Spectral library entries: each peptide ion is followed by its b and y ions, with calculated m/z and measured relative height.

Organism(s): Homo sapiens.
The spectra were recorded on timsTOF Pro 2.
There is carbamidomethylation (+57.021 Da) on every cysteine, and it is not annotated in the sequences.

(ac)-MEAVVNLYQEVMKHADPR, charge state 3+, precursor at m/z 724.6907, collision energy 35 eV
BEGIN PEAKS
(272.172, 93) "y2"
(374.138, 100) "b3"
(473.206, 26) "b4"
(572.275, 20) "b5"
(595.295, 37) "y5"
(687.335, 32) "y11^2"
(743.877, 49) "y12^2"
(800.899, 84) "y13^2"
(850.433, 39) "y14^2"
(854.430, 32) "y7"
(899.967, 78) "y15^2"
(935.486, 65) "y16^2"
(950.950, 43) "b16^2"
(953.499, 30) "y8"
(1082.541, 32) "y9"
END PEAKS

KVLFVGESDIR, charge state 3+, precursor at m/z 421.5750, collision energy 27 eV
BEGIN PEAKS
(288.203, 44) "y2"
(341.255, 20) "b3"
(403.230, 34) "y3"
(488.323, 100) "b4"
(490.262, 26) "y4"
(544.803, 35) "b10^2"
(587.392, 25) "b5"
(619.305, 23) "y5"
(644.413, 26) "b6"
(676.326, 89) "y6"
(773.456, 22) "b7"
(775.394, 30) "y7"
END PEAKS

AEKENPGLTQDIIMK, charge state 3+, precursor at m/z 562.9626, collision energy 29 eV
BEGIN PEAKS
(278.153, 49) "y2"
(363.674, 51) "b7^2"
(391.237, 31) "y3"
(424.731, 54) "y7^2"
(458.225, 49) "b4"
(470.740, 54) "b9^2"
(504.321, 30) "y4"
(534.770, 52) "b10^2"
(558.310, 41) "y10^2"
(572.267, 34) "b5"
(592.283, 65) "b11^2"
(619.348, 100) "y5"
(648.825, 47) "b12^2"
(726.342, 65) "b7"
(743.900, 27) "y13^2"
(747.407, 69) "y6"
(839.426, 21) "b8"
(848.455, 55) "y7"
(961.539, 45) "y8"
(1018.560, 25) "y9"
(1183.559, 9) "b11"
(1615.836, 4) "y14"
END PEAKS